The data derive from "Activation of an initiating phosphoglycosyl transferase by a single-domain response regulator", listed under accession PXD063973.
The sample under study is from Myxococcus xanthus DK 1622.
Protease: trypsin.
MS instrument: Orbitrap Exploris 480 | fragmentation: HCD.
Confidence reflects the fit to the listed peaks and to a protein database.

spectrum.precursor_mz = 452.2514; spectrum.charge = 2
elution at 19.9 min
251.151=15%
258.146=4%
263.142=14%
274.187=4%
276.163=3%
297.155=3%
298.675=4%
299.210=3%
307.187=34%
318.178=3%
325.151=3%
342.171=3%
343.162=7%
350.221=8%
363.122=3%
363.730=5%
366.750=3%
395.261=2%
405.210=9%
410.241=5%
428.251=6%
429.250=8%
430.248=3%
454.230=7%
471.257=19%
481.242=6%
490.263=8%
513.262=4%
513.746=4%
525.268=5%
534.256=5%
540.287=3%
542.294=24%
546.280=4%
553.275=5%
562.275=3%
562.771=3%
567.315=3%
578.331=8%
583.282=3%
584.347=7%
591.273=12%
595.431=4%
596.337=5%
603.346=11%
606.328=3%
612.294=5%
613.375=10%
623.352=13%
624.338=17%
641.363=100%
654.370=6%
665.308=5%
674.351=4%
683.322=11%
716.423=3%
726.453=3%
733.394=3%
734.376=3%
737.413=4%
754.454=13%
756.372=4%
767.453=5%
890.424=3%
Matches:
1) GLKENVIM: 99%
PTMs: none
Formula: C39H70N10O12S
Calculated monoisotopic mass: 902.4895 Da
Precursor error: -1.4 ppm
Intensity explained: 46%
Bonds covered: 6 of 7
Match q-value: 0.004
Species: Myxococcus xanthus
Precursor neutral mass: 902.488 Da
Order taken from the database: G1-L2
Labelled peaks: 263.14: y2, 299.21: b3, 325.15: int ENV-H2O, 343.16: int ENV, 410.24: b4-H2O, 428.25: b4, 471.26: int KENV, 525.27: b5-NH3, 542.29: b5, 623.35: b6-H2O, 624.34: b6-NH3, 641.36: b6, 726.45: a7, 733.39: y6, 737.41: b7-NH3, 754.45: b7